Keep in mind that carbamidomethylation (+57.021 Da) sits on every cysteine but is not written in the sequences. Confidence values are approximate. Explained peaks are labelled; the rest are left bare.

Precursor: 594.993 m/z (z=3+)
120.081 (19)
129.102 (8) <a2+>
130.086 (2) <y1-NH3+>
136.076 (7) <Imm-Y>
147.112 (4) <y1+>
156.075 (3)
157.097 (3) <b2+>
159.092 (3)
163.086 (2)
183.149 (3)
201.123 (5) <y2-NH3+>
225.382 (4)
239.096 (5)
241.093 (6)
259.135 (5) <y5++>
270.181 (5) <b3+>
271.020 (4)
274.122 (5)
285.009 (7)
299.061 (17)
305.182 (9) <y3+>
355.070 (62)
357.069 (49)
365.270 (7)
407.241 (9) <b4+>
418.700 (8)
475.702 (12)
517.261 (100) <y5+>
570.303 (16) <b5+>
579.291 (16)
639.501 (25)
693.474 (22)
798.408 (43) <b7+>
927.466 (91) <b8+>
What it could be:
  GVIHYIDELLIPDSAK 99%
Mods: none; Chemical formula: C82H131N19O25; Monoisotopic mass: 1781.9564 Da; Intensity explained: 52%; Protein match: Transforming growth factor-beta-induced protein ig-h3 (TGFBI, Q15582); Protein positions: 362-377; Species: Homo sapiens; Measured neutral mass: 1781.957 Da; Specificity: one end was not made by the enzyme

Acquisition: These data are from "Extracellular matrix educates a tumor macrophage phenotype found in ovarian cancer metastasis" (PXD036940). The analysed material came from Homo sapiens. Experimental condition: clinical group: ovarian cancer metastasis; extract: ECM enrichment, urea solubilization, trypsin digest. Peptides were generated by digestion with trypsin. MS used: Q Exactive.